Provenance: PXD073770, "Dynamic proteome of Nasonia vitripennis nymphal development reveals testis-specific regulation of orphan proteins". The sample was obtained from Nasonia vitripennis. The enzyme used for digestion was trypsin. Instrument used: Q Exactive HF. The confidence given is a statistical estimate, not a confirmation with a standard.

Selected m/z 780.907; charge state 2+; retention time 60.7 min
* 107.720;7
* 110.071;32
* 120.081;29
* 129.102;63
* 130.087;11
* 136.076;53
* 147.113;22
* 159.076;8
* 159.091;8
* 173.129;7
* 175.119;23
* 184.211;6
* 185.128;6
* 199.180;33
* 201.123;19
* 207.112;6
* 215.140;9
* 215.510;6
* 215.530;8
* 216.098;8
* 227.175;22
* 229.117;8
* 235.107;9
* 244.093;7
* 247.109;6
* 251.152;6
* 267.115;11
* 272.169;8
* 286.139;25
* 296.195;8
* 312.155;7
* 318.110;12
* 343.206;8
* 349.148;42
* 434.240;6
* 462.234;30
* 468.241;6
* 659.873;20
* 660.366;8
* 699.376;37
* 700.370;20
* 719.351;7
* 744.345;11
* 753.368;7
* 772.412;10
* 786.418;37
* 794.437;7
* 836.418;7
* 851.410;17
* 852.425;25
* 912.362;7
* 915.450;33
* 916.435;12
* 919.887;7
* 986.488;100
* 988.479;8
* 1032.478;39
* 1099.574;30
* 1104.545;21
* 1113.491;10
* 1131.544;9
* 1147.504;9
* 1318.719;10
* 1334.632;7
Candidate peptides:
#1 SFNLIAESPSPAATR (confidence 99%)
Mods: none
Formula: C68H109N19O23
Calculated mass: 1559.7944 Da
Intensity explained: 35%
Bonds covered: 8 of 14
From protein: Ras GTPase-activating protein 1 (A0A7M7Q9Z1)
Neutral mass: 1559.799 Da
Stretches of unproven order: S1-F2, P9-T14
Assigned peaks:
y1: 175.119
y7: 699.376
y8: 786.418
y9: 915.450
y10: 986.488
y11: 1099.574
b2: 235.107
b3: 349.148
b4: 462.234
a2: 207.112
a4: 434.240
imm(F): 120.081